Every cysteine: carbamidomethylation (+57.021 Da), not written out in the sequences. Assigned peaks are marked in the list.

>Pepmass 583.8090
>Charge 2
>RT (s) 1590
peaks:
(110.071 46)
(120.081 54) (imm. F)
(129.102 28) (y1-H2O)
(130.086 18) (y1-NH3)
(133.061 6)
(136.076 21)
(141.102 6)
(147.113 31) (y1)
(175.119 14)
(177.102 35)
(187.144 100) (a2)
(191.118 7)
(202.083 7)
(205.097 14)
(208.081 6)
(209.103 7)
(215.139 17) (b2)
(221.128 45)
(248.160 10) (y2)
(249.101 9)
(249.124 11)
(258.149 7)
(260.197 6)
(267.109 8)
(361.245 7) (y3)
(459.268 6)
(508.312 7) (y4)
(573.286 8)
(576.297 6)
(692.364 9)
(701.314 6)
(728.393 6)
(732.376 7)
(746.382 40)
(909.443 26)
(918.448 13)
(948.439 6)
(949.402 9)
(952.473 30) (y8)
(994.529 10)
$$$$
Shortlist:
#1 TLSNQDFITK, probability 0.99
Modified residues: none
Formula: C51H83N13O18
Calculated monoisotopic mass: 1165.5979 Da
Mass error: +4.7 ppm
Measured neutral mass: 1165.603 Da
Peptide ends: one end was not made by the enzyme
Order not fixed by the main ion series: T1-L2, S3-D6

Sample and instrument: enzyme=trypsin. How were the spectra acquired? On Q Exactive, using HCD.